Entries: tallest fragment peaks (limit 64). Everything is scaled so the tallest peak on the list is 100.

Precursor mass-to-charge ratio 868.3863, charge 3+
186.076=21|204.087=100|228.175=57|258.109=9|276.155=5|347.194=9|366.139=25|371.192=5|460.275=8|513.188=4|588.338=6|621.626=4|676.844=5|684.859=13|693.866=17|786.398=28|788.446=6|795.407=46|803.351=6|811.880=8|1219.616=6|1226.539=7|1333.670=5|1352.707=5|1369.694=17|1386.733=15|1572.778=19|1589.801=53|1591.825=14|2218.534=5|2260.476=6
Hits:
#1 QELNNSLQLAEK, glycosylated (about 1216 Da of glycan, composition uncertain)	90%
Observed mass: 2602.137 Da
Peak identities: ox HexNAc-H2O = 186.076, ox HexNAc = 204.087, b2 = 258.109, y2 = 276.155, y3 = 347.194, ox HexHexNAc = 366.139, b3 = 371.192, y4 = 460.275, y5 = 588.338, Y0++ = 693.866, y7 = 788.446, Y1++ = 795.407, Y0 = 1386.733, Y1 = 1589.801

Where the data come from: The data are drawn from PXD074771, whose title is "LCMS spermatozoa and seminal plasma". Sampled organism(s): Equus caballus. The sample: material: spermatozoa (semen pellet). Digestion of the proteins employed trypsin. MS2 spectra: HCD, acquired on Q Exactive HF.